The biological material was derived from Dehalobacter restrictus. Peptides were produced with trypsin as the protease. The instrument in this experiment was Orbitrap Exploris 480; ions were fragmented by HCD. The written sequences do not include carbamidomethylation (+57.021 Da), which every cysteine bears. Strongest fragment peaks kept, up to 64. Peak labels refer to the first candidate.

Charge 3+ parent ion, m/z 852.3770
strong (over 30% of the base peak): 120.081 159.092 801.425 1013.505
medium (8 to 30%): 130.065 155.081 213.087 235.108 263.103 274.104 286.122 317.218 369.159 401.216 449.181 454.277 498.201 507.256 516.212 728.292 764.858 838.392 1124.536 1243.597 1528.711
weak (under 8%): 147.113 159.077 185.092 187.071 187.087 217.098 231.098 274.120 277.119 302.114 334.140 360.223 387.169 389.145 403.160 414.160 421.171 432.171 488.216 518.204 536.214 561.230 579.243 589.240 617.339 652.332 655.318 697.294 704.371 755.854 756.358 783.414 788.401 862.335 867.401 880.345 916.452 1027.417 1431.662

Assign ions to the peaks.
y1 = 147.113; y3 = 317.218; y4 = 454.277; y5 = 617.339; y6 = 704.371; y7 = 801.425; y7++ = 401.216; y8 = 916.452; y9 = 1013.505; y9++ = 507.256; y11 = 1243.597; y13 = 1431.662; y14 = 1528.711; y14++ = 764.858; y15++ = 838.392; b2 = 263.103; b3 = 449.181; b4 = 536.214; b8 = 880.345; b9 = 1027.417; y7-H2O = 783.414; y10-H2O = 1124.536; y14-H2O++ = 755.854; b4-H2O = 518.204; b5-H2O = 589.240; b8-H2O = 862.335; a2 = 235.108; internal PG = 155.081; internal SA = 159.077; internal PS = 185.092; internal GE = 187.071; internal PD = 213.087; internal TE = 231.098; internal SGE = 274.104; internal WS = 274.120; internal EF = 277.119; internal PGM = 286.122; internal DW = 302.114; internal GEF = 334.140; internal PGMT = 387.169; internal DWS = 389.145; internal SGEF = 421.171; internal PGMTE = 516.212; internal PSYHGL = 655.318; internal PDPSYH = 697.294; imm(F) = 120.081; imm(W) = 159.092; y14-H2O++ isotope = 756.358

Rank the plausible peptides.
FDWSASGEFPGMTEPDPSYHGLK (confidence 0.99)

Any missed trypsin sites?
It has none.

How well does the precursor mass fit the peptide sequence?
Error -0.8 ppm vs. calculated m/z 852.3776.

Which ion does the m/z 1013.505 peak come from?
Peak m/z 1013.505 -> y9: the last 9 residues (PDPSYHGLK), charge 1+.